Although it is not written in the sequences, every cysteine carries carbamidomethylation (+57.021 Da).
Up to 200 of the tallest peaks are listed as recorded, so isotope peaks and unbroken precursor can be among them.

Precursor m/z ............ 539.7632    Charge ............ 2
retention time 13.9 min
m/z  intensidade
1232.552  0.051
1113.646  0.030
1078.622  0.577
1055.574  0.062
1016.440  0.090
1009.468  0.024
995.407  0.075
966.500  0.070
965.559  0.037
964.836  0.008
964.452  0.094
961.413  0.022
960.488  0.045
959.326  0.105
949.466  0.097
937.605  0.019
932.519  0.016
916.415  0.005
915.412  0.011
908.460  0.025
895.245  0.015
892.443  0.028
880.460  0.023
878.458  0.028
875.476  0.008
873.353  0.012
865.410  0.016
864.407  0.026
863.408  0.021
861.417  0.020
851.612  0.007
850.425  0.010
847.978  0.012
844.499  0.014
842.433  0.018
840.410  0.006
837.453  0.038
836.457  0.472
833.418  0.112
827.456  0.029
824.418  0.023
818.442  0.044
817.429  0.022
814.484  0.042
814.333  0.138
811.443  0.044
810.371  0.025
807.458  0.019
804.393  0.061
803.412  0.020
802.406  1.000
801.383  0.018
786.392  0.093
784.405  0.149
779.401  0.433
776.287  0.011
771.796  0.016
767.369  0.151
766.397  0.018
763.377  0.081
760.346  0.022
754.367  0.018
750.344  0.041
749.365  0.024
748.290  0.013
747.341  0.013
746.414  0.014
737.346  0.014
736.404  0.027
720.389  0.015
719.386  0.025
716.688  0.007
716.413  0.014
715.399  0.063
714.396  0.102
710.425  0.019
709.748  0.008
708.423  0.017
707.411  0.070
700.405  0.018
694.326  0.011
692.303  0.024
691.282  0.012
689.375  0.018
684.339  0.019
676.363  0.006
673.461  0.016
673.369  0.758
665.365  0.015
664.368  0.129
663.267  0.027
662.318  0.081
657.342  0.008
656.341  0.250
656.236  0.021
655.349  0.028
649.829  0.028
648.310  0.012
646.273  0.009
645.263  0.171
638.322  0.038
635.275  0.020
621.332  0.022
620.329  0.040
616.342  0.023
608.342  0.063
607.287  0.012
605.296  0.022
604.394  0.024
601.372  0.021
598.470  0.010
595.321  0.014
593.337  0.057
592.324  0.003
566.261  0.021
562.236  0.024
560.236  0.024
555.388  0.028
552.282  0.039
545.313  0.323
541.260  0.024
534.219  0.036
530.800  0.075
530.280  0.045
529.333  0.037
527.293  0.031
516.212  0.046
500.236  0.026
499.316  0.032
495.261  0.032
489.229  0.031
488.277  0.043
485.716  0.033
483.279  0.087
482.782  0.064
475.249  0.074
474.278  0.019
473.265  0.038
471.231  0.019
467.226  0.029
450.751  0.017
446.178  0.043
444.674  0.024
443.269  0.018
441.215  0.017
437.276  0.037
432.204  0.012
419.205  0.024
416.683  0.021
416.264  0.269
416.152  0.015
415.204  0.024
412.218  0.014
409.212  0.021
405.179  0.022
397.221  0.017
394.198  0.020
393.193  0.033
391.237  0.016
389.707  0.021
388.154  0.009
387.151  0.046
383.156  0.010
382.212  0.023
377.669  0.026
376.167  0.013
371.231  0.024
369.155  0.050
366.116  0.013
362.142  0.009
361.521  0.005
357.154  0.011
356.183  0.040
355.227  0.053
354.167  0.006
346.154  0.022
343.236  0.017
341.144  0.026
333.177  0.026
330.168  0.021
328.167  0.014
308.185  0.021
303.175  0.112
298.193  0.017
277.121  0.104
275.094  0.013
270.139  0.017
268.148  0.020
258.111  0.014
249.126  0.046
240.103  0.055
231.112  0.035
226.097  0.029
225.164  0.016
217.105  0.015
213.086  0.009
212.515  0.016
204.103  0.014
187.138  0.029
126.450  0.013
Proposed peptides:
1) EFEQELQR	0.99
Modifications: none | Backbone bonds with an ion: 6 of 7 | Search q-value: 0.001 | Observed mass: 1077.512 Da
Peak annotations:
* 303.175 = y(2)
* 416.264 = y(3)
* 545.313 = y(4)
* 673.369 = y(5)
* 802.406 = y(6)
* 949.466 = y(7)
* 475.249 = y(7)^2
* 277.121 = b(2)
* 534.219 = b(4)
* 663.267 = b(5)
* 527.293 = y(4)-H2O
* 655.349 = y(5)-H2O
* 656.341 = y(5)-NH3
* 784.405 = y(6)-H2O
* 393.193 = y(6)-NH3^2
* 516.212 = b(4)-H2O
* 645.263 = b(5)-H2O
* 249.126 = a(2)
* 635.275 = a(5)
* 258.111 = internal EQ
* 387.151 = internal EQE
* 405.179 = internal FEQ
* 500.236 = internal EQEL
* 388.154 = internal EQE iso1
* 657.342 = y(5)-NH3 iso1
* 803.412 = y(6) iso1

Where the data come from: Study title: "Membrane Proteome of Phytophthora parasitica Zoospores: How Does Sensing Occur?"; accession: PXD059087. The sample material stems from Phytophthora nicotianae. Sample conditions: material: zoospore flagella membrane fraction; time: zoospore stage; medium: V8 liquid medium, then 2% water agar for 7 days, zoospores released in water; extract: membrane-enriched (Mem-PER), SDS-PAGE gel band in-gel tryptic digest. Protease used: trypsin. The instrument used was timsTOF Pro.